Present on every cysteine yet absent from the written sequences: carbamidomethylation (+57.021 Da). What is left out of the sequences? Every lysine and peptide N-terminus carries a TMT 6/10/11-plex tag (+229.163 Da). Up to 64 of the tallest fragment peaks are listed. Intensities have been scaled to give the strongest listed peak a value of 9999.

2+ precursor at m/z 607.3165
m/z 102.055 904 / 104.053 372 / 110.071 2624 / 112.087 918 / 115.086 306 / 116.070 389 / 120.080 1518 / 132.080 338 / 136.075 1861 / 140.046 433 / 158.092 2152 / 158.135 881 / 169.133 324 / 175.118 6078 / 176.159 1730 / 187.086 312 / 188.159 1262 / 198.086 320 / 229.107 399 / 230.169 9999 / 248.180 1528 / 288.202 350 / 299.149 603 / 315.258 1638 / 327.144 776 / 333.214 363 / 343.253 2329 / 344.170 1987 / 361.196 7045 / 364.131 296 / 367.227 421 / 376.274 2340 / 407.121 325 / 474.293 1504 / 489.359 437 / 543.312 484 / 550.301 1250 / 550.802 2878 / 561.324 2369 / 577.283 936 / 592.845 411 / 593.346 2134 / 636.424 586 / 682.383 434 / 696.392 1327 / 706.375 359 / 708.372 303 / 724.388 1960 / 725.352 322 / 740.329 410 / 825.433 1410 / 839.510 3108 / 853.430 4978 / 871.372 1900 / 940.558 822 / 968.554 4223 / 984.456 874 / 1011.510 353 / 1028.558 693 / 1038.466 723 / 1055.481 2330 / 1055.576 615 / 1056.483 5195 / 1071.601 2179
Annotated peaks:
175.118: y1 +R
361.196: y2 +W
740.329: y5 +SYE
871.372: y6 +M
343.253: b1 +L
474.293: b2 +M
561.324: b3 +S
724.388: b4 +Y
853.430: b5 +E
158.092: y1-NH3
344.170: y2-NH3
543.312: b3-H2O
706.375: b4-H2O
315.258: a1
696.392: a4
825.433: a5
102.055: immonium E
104.053: immonium M
112.087: immonium R-NH3
136.075: immonium Y
230.169: whole tag
Proposed sequence: LMSYEWR
How sure: secure
Molecular formula: C53[13C]4H85N12[15N]O14S; Calculated monoisotopic mass: 1212.6164 Da; Intensity explained: 52%; Bond coverage: 6 of 6; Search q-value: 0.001; Organism: Nematostella vectensis

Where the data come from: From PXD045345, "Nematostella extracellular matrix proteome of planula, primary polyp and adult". The biological source of the sample is Nematostella vectensis. Conditions of this sample: material: decellularized mesoglea (extracellular matrix). The enzyme used for digestion was trypsin. Data were collected on Q Exactive.